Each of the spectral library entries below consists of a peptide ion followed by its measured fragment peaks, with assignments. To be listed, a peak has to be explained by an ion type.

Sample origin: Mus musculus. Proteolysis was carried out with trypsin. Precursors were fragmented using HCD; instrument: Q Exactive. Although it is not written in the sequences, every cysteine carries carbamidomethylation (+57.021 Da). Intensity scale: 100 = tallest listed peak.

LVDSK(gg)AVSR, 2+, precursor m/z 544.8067
86.097 (rel. 69.3)[immonium L/I]  175.119 (rel. 15.5)[y1]  185.164 (rel. 83.8)[a2]  213.160 (rel. 29.6)[b2]  262.149 (rel. 5.9)[y2]  361.220 (rel. 6.1)[y3]
429.721 (rel. 5.4)[y7-H2O²⁺]  432.255 (rel. 23.7)[y4]  761.431 (rel. 28.8)[y6]  876.453 (rel. 100.0)[y7]  975.521 (rel. 6.0)[y8]
Certainty: 99%

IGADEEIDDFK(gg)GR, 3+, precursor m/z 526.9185
120.081 (rel. 47.1)[immonium F]  143.117 (rel. 6.5)[a2]  171.113 (rel. 29.6)[b2]  175.119 (rel. 28.1)[y1]  232.140 (rel. 41.6)[y2]  244.092 (rel. 27.0)[internal GAD]
311.175 (rel. 5.6)[y4²⁺]  316.113 (rel. 5.2)[internal ADE]  373.134 (rel. 7.9)[internal GADE]  374.118 (rel. 19.3)[internal DEE]  474.279 (rel. 31.7)[y3]  482.744 (rel. 4.8)[y7²⁺]
587.266 (rel. 5.2)[a6]  615.262 (rel. 15.7)[b6]  621.347 (rel. 40.5)[y4]  736.370 (rel. 43.3)[y5]  851.401 (rel. 100.0)[y6]  964.485 (rel. 42.3)[y7]
1093.531 (rel. 18.5)[y8]
Certainty: 99%

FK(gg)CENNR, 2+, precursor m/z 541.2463
87.056 (rel. 3.2)[immonium N]  120.081 (rel. 30.3)[immonium F]  175.119 (rel. 9.1)[y1]  390.214 (rel. 8.9)[b2]  403.207 (rel. 7.9)[y3]  467.714 (rel. 20.7)[y6²⁺]
532.244 (rel. 17.7)[y4]  675.251 (rel. 4.8)[y5-NH3]  692.278 (rel. 100.0)[y5]  934.414 (rel. 9.0)[y6]
Certainty: 99%

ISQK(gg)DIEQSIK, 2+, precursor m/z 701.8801
101.071 (rel. 41.2)[immonium Q]  129.102 (rel. 28.1)[y1-H2O]  130.086 (rel. 17.1)[y1-NH3]  147.112 (rel. 45.1)[y1]  173.128 (rel. 18.7)[a2]  201.123 (rel. 16.4)[b2]
216.097 (rel. 17.5)[internal SQ]  260.195 (rel. 15.3)[y2]  311.171 (rel. 9.4)[b3-H2O]  347.229 (rel. 38.5)[y3]  457.273 (rel. 7.6)[y4-H2O]  458.237 (rel. 9.2)[internal SQK(gg)]
475.285 (rel. 36.5)[y4]  537.793 (rel. 28.1)[y8²⁺]  563.284 (rel. 5.3)[b9-H2O²⁺]  571.317 (rel. 5.1)[b4]  573.258 (rel. 5.2)[internal SQK(gg)D]  592.819 (rel. 41.4)[y9-H2O²⁺]
593.311 (rel. 58.5)[y9-NH3²⁺]  601.818 (rel. 21.4)[y9²⁺]  604.327 (rel. 45.8)[y5]  645.337 (rel. 71.2)[y10²⁺]  686.342 (rel. 6.5)[b5]  717.411 (rel. 26.2)[y6]
832.439 (rel. 100.0)[y7]  928.468 (rel. 6.8)[b7]  1056.532 (rel. 8.2)[b8]  1074.577 (rel. 63.5)[y8]  1185.604 (rel. 9.0)[y9-NH3]  1202.616 (rel. 8.5)[y9]
1289.654 (rel. 19.1)[y10]
Certainty: 99%

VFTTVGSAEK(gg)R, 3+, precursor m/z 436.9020
102.055 (rel. 3.7)[immonium E]  120.081 (rel. 100.0)[immonium F]  129.102 (rel. 11.0)[internal VG-CO]  145.060 (rel. 3.0)[internal GS]  157.097 (rel. 10.3)[internal VG]  159.077 (rel. 5.5)[internal SA]
173.128 (rel. 27.3)[internal TV-CO]  175.106 (rel. 17.2)[internal TT-CO]  175.121 (rel. 10.4)[y1]  185.092 (rel. 24.3)[internal TT-H2O]  201.123 (rel. 9.0)[internal TV]  203.102 (rel. 20.8)[internal TT]
219.149 (rel. 73.3)[a2]  221.128 (rel. 8.8)[internal FT-CO]  231.113 (rel. 8.0)[internal FT-H2O]  240.134 (rel. 2.2)[internal TVG-H2O]  247.145 (rel. 20.7)[b2]  249.123 (rel. 5.1)[internal FT]
258.145 (rel. 3.2)[internal TVG]  309.171 (rel. 4.4)[y4²⁺]  343.683 (rel. 3.5)[y5-H2O²⁺]  348.190 (rel. 4.3)[b3]  352.688 (rel. 7.0)[y5²⁺]  372.194 (rel. 4.2)[y6-H2O²⁺]
381.198 (rel. 4.5)[y6²⁺]  417.257 (rel. 20.0)[y2]  421.727 (rel. 4.1)[y7-H2O²⁺]  430.734 (rel. 10.1)[y7²⁺]  431.230 (rel. 13.5)[parent-NH3³⁺]  472.253 (rel. 4.1)[y8-H2O²⁺]
481.258 (rel. 4.1)[y8²⁺]  531.780 (rel. 1.9)[y9²⁺]  546.298 (rel. 21.7)[y3]  617.336 (rel. 24.4)[y4]  704.369 (rel. 29.8)[y5]  743.385 (rel. 9.5)[y6-H2O]
744.371 (rel. 4.0)[y6-NH3]  761.390 (rel. 94.9)[y6]  842.446 (rel. 4.6)[y7-H2O]  860.457 (rel. 31.7)[y7]  961.503 (rel. 10.2)[y8]
Certainty: 99%